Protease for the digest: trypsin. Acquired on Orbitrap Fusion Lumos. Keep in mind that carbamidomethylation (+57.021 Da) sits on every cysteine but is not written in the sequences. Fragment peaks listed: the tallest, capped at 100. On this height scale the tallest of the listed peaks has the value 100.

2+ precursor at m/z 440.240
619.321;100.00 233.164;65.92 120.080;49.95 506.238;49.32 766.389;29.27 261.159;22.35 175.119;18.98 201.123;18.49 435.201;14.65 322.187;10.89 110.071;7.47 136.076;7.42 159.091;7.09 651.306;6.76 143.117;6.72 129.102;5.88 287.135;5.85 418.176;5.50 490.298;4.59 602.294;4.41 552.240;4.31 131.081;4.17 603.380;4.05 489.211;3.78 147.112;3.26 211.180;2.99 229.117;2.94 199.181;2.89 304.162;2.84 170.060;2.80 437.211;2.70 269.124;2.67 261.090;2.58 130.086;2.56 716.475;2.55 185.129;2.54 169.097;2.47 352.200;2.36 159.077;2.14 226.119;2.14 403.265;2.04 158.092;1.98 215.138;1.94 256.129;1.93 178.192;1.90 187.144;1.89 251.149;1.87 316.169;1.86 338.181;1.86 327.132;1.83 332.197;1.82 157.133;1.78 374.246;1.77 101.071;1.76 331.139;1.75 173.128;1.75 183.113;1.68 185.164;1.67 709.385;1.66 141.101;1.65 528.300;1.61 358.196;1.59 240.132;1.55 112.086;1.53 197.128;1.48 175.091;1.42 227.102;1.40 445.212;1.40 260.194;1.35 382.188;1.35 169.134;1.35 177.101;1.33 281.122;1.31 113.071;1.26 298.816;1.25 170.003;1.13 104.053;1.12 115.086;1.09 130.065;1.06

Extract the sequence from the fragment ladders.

The neutral mass calculated from the precursor m/z 440.240 and charge 2+ is 878.465 Da.

y ions in order from the C-terminus, measured from water plus a proton (19.018):
y1 175.119: +156.101 = R
y2 304.162: +129.043 = E
y3 435.201: +131.039 = M
y4 506.238: +71.037 = A
y5 619.321: +113.083 = L/I
y6 766.389: +147.068 = F
MH+ exceeds the last y ion by 113.08, corresponding to L/I

b ions: N-terminus first, starting mass one proton (1.007):
b2 261.159: +260.152 = possibly F + L/I (order not shown)
b3 374.246: +113.087 = L/I

Record: peptide LFLAMER, matched; mass 878.468 Da, calculated. These steps cannot tell L from I.

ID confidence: confident
Peak assignments:
104.05	Imm-M
112.09	Imm-R-NH3
120.08	Imm-F
157.13	internal LA-CO
158.09	y1-NH3
175.12	y1
185.13	internal LA
233.16	a2
261.09	internal ME
261.16	b2
287.14	y2-NH3
304.16	y2
316.17	internal LAM
332.20	internal FLA
374.25	b3
418.18	y3-NH3
435.20	y3
445.21	internal LAME
489.21	y4-NH3
506.24	y4
602.29	y5-NH3
619.32	y5
766.39	y6